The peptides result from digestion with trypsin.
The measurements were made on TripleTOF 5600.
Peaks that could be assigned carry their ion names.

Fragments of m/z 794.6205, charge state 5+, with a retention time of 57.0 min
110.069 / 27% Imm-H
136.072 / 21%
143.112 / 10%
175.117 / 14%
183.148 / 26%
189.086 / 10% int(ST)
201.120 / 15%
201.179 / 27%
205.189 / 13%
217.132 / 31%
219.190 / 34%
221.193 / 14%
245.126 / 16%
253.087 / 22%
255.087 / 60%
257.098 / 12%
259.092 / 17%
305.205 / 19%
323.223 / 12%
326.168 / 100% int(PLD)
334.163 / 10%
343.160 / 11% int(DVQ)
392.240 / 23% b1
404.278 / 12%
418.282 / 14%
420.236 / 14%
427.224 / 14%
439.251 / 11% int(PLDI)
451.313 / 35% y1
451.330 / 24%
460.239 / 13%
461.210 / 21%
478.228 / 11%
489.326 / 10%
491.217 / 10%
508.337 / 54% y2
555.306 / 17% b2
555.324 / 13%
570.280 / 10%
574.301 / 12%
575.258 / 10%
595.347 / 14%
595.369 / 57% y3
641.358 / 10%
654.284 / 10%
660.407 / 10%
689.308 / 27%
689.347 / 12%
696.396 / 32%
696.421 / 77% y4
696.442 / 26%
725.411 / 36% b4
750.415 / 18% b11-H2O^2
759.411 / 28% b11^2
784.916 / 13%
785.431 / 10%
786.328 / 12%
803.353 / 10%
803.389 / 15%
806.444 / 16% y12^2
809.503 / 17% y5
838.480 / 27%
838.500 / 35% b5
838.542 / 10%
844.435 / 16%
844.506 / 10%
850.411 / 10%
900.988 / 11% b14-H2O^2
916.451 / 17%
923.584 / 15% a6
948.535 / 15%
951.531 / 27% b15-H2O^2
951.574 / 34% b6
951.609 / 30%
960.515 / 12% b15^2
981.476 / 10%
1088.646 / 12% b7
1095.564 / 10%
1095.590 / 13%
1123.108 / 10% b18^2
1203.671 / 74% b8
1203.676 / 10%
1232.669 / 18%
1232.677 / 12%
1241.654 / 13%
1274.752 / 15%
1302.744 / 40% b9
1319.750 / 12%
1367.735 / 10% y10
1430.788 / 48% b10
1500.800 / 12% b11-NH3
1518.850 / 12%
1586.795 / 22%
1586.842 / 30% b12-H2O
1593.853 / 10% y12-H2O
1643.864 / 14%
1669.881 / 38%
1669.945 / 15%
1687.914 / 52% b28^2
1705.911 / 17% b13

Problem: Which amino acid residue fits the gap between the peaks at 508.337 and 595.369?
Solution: Peak-to-peak difference 87.032; matches serine (S), residue mass 87.032.

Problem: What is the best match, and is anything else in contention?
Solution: [+304.2054]-SYLGIIHDVQSSTLTPLDIPFTDLDNITSGK[+304.2054]
Certainty: 0.99

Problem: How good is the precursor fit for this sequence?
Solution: The calculated m/z comes out at 794.6322, for an error of -14.7 ppm.

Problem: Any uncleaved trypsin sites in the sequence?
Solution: No site was missed.

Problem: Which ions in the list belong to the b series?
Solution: b1, b2, b4, b5, b6, b7, b8, b9, b10, b11, b13, b15, b18 and b28.